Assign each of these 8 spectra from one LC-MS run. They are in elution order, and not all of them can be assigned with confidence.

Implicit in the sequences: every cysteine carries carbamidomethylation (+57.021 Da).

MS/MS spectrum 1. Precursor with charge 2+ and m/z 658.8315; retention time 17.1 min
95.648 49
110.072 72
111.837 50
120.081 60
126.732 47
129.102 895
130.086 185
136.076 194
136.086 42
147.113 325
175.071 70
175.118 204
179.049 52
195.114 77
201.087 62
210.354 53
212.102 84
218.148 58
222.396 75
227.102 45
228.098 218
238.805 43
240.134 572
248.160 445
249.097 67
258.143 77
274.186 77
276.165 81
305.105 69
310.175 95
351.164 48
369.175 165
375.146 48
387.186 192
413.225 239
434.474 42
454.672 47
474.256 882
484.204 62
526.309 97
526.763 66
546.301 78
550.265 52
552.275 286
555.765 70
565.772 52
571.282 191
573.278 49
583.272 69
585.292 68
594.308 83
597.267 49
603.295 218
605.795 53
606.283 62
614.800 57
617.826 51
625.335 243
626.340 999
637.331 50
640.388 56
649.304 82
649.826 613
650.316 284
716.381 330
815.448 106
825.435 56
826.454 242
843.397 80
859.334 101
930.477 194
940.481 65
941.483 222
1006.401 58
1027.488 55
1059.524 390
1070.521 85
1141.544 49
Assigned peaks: 147.113 -> y1+ +K; 248.160 -> y2+ +T; 474.256 -> y4+ +PE; 603.295 -> y5+ +E; 716.381 -> y6+ +L; 815.448 -> y7+ +V; 930.477 -> y8+ +D; 1059.524 -> y9+ +E; 594.308 -> y10++ +K; 258.143 -> b2+ +EK; 387.186 -> b3+ +E; 843.397 -> b7+; 129.102 -> y1-H2O+; 130.086 -> y1-NH3+; 585.292 -> y5-H2O+; 240.134 -> b2-H2O+; 369.175 -> b3-H2O+; 484.204 -> b4-H2O+; 583.272 -> b5-H2O+; 649.826 -> precursor-H2O++; 650.316 -> precursor-NH3++; 227.102 -> EP internal
Candidate peptides:
1. EKEDVLEPETK: near certain
Molecular formula: C56H93N13O23
Monoisotopic mass: 1315.6507 Da
Precursor error: -1.7 ppm
Protein: Enoyl-[acyl-carrier-protein] reductase, mitochondrial (PSYICH_LOCUS9753, A0A9P0CZT5)
Position in protein: 47-57
Protein's organism: Psylliodes chrysocephalus
Order taken from the database: P8-E9

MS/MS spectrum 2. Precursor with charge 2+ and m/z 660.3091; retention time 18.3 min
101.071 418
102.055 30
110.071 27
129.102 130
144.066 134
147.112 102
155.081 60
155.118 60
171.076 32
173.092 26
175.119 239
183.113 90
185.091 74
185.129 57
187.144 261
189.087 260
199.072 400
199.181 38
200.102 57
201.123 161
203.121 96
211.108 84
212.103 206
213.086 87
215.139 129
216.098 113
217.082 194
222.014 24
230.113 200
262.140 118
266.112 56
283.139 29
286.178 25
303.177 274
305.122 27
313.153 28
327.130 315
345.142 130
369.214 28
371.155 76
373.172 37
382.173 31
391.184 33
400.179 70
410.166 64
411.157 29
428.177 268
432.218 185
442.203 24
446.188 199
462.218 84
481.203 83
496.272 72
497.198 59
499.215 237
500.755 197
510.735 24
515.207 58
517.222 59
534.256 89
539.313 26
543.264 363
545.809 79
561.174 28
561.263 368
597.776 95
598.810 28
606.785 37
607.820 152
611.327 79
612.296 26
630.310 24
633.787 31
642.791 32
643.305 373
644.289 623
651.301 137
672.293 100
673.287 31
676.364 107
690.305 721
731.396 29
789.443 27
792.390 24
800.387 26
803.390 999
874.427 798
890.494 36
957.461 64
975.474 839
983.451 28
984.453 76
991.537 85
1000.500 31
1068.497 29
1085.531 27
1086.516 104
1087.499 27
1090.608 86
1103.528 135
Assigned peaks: 175.119 -> y1+ +R; 303.177 -> y2+ +Q; 432.218 -> y3+ +E; 561.263 -> y4+ +E; 690.305 -> y5+ +E; 803.390 -> y6+ +L; 874.427 -> y7+ +A; 975.474 -> y8+ +T; 1103.528 -> y9+ +Q; 217.082 -> b2+ +DT; 345.142 -> b3+ +Q; 446.188 -> b4+ +T; 517.222 -> b5+ +A; 630.310 -> b6+ +L; 672.293 -> y5-H2O+; 957.461 -> y8-H2O+; 1085.531 -> y9-H2O+; 1086.516 -> y9-NH3+; 543.264 -> y9-H2O++; 199.072 -> b2-H2O+; 327.130 -> b3-H2O+; 428.177 -> b4-H2O+; 499.215 -> b5-H2O+; 612.296 -> b6-H2O+; 189.087 -> a2+; 651.301 -> precursor-H2O++; 155.081 -> TA-H2O internal; 173.092 -> TA internal; 185.129 -> AL internal; 212.103 -> TQ-H2O internal; 230.113 -> TQ internal; 286.178 -> TAL internal; 101.071 -> Imm-Q; 102.055 -> Imm-E
Candidate peptides:
1. DTQTALEEEQR: near certain
Molecular formula: C52H86N16O24
Monoisotopic mass: 1318.6001 Da
Precursor error: +2.7 ppm
Protein: Myosin heavy chain, muscle (PSYICH_LOCUS1747, A0A9P0CBR1)
Position in protein: 1649-1659
Protein's organism: Psylliodes chrysocephalus
Order taken from the database: D1-T2

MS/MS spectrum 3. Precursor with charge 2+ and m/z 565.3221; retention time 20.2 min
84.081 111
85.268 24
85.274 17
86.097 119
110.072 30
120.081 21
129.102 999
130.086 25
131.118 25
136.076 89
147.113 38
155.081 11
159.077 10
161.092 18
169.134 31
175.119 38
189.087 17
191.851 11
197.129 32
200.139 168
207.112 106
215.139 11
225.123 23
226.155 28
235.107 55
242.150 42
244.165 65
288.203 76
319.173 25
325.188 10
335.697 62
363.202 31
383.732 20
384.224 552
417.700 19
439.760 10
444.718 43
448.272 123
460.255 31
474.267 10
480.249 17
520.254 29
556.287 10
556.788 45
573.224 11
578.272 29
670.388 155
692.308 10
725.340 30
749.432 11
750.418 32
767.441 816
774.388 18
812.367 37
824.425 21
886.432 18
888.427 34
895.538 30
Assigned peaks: 175.119 -> y1+ +R; 288.203 -> y2+ +L; 474.267 -> y4+ +GE; 670.388 -> y6+ +PV; 335.697 -> y6++; 767.441 -> y7+ +P; 384.224 -> y7++; 895.538 -> y8+ +K; 448.272 -> y8++; 235.107 -> b2+ +YA; 363.202 -> b3+ +K; 460.255 -> b4+ +P; 749.432 -> y7-H2O+; 750.418 -> y7-NH3+; 439.760 -> y8-NH3++; 824.425 -> b8-H2O+; 207.112 -> a2+; 169.134 -> PV-CO internal; 197.129 -> PV internal; 200.139 -> AK internal; 226.155 -> KP internal; 84.081 -> Imm-K-NH3; 86.097 -> Imm-L/I; 136.076 -> Imm-Y
Candidate peptides:
1. YAKPPVGELR: near certain
Molecular formula: C52H84N14O14
Monoisotopic mass: 1128.6291 Da
Precursor error: +0.4 ppm
Order taken from the database: Y1-A2, P5-V6, G7-E8

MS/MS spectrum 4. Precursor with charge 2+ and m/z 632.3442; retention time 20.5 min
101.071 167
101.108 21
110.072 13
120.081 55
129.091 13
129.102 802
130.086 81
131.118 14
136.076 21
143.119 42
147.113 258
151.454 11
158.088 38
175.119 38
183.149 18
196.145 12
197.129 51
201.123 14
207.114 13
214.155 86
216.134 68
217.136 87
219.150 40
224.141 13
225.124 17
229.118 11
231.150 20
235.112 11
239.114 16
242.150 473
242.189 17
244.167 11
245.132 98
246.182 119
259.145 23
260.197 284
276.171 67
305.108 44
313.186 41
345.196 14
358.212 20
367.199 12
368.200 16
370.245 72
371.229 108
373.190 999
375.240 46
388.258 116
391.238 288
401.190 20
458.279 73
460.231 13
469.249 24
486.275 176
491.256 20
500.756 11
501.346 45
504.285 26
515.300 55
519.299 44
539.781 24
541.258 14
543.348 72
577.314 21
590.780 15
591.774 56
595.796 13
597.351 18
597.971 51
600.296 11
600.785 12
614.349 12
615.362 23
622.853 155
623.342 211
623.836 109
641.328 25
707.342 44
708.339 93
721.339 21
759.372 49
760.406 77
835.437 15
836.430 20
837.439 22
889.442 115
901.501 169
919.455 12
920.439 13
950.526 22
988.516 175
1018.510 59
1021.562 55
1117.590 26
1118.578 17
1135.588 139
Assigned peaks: 147.113 -> y1+ +K; 246.182 -> y2+ +V; 543.348 -> y5+ +PTV; 760.406 -> y7+ +GC; 889.442 -> y8+ +E; 988.516 -> y9+ +V; 1135.588 -> y10+ +F; 276.171 -> b2+ +KF; 375.240 -> b3+ +V; 504.285 -> b4+ +E; 721.339 -> b6+ +GC; 1018.510 -> b9+ +PTV; 1117.590 -> b10+ +V; 129.102 -> y1-H2O+; 130.086 -> y1-NH3+; 259.145 -> b2-NH3+; 358.212 -> b3-NH3+; 486.275 -> b4-H2O+; 401.190 -> b7-NH3++; 500.756 -> b9-H2O++; 101.108 -> a1+; 623.342 -> precursor-H2O++; 623.836 -> precursor-NH3++; 120.081 -> Imm-F
Candidate peptides:
1. KFVEGCPTVVK: near certain
Molecular formula: C57H94N14O16S
Monoisotopic mass: 1262.6693 Da
Precursor error: +3.6 ppm
Protein: 39S ribosomal protein L12, mitochondrial (PSYICH_LOCUS10744, A0A9P0GI14)
Position in protein: 147-157
Protein's organism: Psylliodes chrysocephalus
Order taken from the database: G5-C6, P7-V9
Probably co-isolated: QLALKPAGDGYK [z=2] - 242.150 -> b2+; 313.186 -> b3+; 367.199 -> y3+; 707.342 -> y7+; 835.437 -> y8+

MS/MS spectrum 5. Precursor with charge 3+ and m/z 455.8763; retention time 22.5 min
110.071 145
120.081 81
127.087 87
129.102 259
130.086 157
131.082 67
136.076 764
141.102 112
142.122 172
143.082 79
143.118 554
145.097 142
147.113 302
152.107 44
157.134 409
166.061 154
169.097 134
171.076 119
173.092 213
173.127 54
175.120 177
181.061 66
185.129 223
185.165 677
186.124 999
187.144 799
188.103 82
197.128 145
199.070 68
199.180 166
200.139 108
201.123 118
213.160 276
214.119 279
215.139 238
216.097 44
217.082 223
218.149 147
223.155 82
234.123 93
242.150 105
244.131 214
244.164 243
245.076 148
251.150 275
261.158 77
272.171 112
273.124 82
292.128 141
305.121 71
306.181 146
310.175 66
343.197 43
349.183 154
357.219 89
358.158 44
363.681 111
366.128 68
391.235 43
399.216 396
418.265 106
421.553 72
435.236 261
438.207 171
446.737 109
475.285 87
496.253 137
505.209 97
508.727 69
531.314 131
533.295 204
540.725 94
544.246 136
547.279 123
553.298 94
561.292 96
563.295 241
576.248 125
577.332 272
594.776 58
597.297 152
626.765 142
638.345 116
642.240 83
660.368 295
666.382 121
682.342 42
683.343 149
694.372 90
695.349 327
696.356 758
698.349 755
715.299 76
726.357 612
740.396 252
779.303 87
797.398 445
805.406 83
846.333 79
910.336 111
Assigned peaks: 147.113 -> y1+ +K; 642.240 -> y5+; 779.303 -> y6+ +H; 910.336 -> y7+ +M; 505.209 -> y8++ +V; 540.725 -> y9++ +A; 576.248 -> y10++ +A; 626.765 -> y11++ +T; 215.139 -> b2+ +IT; 357.219 -> b4+ +AA; 129.102 -> y1-H2O+; 130.086 -> y1-NH3+; 715.299 -> y6-CH4SO+; 508.727 -> y9-CH4SO++; 544.246 -> y10-CH4SO++; 197.128 -> b2-H2O+; 187.144 -> a2+; 110.071 -> Imm-H
Candidate peptides:
1. ITAAVMHM(+15.99)GCMK: toss-up
2. ITAAVMHMGCM(+15.99)K: long shot
Localization is not certain.
Protein: Myosin heavy chain, muscle (PSYICH_LOCUS1747, A0A9P0CBR1)
Position in protein: 351-362
Protein's organism: Psylliodes chrysocephalus

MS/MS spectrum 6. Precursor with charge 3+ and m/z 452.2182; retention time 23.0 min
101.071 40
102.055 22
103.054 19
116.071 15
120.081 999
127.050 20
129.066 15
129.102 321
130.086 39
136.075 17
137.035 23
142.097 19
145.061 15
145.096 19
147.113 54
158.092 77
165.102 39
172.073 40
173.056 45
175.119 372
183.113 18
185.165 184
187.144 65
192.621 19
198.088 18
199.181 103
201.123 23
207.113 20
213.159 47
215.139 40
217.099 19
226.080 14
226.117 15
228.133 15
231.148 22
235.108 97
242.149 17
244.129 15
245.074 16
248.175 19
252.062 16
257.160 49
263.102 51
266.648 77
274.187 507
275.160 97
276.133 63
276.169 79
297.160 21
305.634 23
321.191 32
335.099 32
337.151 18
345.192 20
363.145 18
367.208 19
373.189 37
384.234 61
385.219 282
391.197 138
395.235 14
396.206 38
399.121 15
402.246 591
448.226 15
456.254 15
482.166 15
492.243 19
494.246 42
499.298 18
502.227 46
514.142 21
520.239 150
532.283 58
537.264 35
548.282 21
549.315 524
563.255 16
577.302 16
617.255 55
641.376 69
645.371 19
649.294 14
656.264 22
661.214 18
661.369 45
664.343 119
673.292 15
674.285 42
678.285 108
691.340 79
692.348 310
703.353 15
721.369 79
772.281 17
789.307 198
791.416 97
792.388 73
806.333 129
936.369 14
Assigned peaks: 175.119 -> y1+ +R; 274.187 -> y2+ +V; 402.246 -> y3+ +Q; 549.315 -> y4+ +F; 275.160 -> y4++; 664.343 -> y5+ +D; 721.369 -> y6+ +G; 276.169 -> b2+ +KF; 391.197 -> b3+ +D; 520.239 -> b4+ +E; 806.333 -> b7+ +NGD; 158.092 -> y1-NH3+; 257.160 -> y2-NH3+; 384.234 -> y3-H2O+; 385.219 -> y3-NH3+; 532.283 -> y4-NH3+; 266.648 -> y4-NH3++; 703.353 -> y6-H2O+; 373.189 -> b3-H2O+; 502.227 -> b4-H2O+; 617.255 -> b5-NH3+; 673.292 -> b6-H2O+; 674.285 -> b6-NH3+; 337.151 -> b6-H2O++; 789.307 -> b7-NH3+; 936.369 -> b8-NH3+; 248.175 -> a2+; 492.243 -> a4+; 145.061 -> GD-CO internal; 172.073 -> NG internal; 173.056 -> GD internal; 228.133 -> QV internal; 235.108 -> FD-CO internal; 263.102 -> FD internal; 276.133 -> FQ internal; 101.071 -> Imm-Q; 102.055 -> Imm-E; 120.081 -> Imm-F
Candidate peptides:
1. KFDENGDFQVR: near certain
Molecular formula: C59H87N17O20
Monoisotopic mass: 1353.6313 Da
Precursor error: +1.1 ppm
Protein: GH18 domain-containing protein (PSYICH_LOCUS14918, A0A9P0D5I4)
Position in protein: 300-310
Protein's organism: Psylliodes chrysocephalus
Order taken from the database: K1-F2

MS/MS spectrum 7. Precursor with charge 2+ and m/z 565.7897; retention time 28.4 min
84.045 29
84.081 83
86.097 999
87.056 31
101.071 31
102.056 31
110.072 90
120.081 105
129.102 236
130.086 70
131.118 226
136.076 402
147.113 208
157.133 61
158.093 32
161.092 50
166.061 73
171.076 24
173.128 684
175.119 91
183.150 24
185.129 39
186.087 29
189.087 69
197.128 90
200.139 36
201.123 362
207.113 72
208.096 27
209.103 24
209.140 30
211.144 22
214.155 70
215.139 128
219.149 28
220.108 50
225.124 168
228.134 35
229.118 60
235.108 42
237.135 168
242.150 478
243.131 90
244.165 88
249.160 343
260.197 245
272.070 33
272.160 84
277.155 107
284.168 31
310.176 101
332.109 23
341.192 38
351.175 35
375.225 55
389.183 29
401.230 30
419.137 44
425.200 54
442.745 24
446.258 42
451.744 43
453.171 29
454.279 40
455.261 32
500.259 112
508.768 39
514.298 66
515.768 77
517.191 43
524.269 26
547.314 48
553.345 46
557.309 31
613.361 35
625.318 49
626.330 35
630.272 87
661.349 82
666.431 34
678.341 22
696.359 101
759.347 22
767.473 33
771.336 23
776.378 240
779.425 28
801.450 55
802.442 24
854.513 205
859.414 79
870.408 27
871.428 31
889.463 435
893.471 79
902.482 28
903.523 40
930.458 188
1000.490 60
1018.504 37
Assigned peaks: 147.113 -> y1+ +K; 310.176 -> y2+ +Y; 425.200 -> y3+ +D; 524.269 -> y4+ +V; 625.318 -> y5+ +T; 696.359 -> y6+ +A; 859.414 -> y7+ +Y; 930.458 -> y8+ +A; 201.123 -> b2+ +SI; 272.160 -> b3+ +A; 129.102 -> y1-H2O+; 130.086 -> y1-NH3+; 678.341 -> y6-H2O+; 173.128 -> a2+; 244.165 -> a3+; 84.081 -> Imm-K-NH3; 86.097 -> Imm-L/I; 136.076 -> Imm-Y
Candidate peptides:
1. SIAYATVDYK: near certain
Molecular formula: C52H79N11O17
Monoisotopic mass: 1129.5655 Da
Precursor error: -0.6 ppm
Protein: Vitellogenin domain-containing protein (PSYICH_LOCUS4632, A0A9P0G871)
Position in protein: 2615-2624
Protein's organism: Psylliodes chrysocephalus
Order taken from the database: S1-I2

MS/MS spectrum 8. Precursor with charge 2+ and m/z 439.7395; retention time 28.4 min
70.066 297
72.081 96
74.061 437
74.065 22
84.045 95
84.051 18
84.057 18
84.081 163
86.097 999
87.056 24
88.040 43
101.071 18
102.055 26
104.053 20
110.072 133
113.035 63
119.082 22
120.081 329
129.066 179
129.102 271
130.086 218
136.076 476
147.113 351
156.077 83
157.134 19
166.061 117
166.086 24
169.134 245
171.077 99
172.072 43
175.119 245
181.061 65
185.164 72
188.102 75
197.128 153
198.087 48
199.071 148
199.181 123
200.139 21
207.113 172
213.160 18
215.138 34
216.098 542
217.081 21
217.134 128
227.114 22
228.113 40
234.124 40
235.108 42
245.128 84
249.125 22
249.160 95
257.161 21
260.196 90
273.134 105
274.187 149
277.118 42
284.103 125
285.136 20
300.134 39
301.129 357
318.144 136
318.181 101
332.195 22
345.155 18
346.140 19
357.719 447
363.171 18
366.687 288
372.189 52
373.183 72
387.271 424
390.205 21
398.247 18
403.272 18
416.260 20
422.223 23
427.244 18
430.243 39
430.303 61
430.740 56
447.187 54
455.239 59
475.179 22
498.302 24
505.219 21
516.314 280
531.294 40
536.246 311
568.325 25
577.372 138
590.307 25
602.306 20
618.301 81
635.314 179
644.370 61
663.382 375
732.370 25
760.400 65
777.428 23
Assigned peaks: 175.119 -> y1+ +R; 274.187 -> y2+ +V; 387.271 -> y3+ +L; 516.314 -> y4+ +E; 663.382 -> y5+ +F; 332.195 -> y5++; 777.428 -> y6+ +N; 216.098 -> b2+ +TN; 257.161 -> y2-NH3+; 498.302 -> y4-H2O+; 760.400 -> y6-NH3+; 198.087 -> b2-H2O+; 199.071 -> b2-NH3+; 345.155 -> b3-H2O+; 346.140 -> b3-NH3+; 475.179 -> b4-NH3+; 74.061 -> a1+; 188.102 -> a2+; 372.189 -> FEL-H2O internal; 390.205 -> FEL internal; 72.081 -> Imm-V; 84.045 -> Imm-E-H2O; 86.097 -> Imm-L/I; 87.056 -> Imm-N; 102.055 -> Imm-E; 120.081 -> Imm-F
Candidate peptides:
1. TNFELVR: near certain
Molecular formula: C39H63N11O12
Monoisotopic mass: 877.4658 Da
Precursor error: -1.5 ppm
Protein: Proline dehydrogenase (PSYICH_LOCUS14308, A0A9P0D8L2)
Position in protein: 79-85
Protein's organism: Psylliodes chrysocephalus
Order taken from the database: none

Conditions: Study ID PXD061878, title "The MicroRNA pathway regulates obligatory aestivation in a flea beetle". Material from Psylliodes chrysocephalus was analysed. Sample details: material: whole body, adult females (pool of 4). Proteins were proteolysed with trypsin. The mass spectrometer used was Q Exactive, with HCD as the fragmentation method.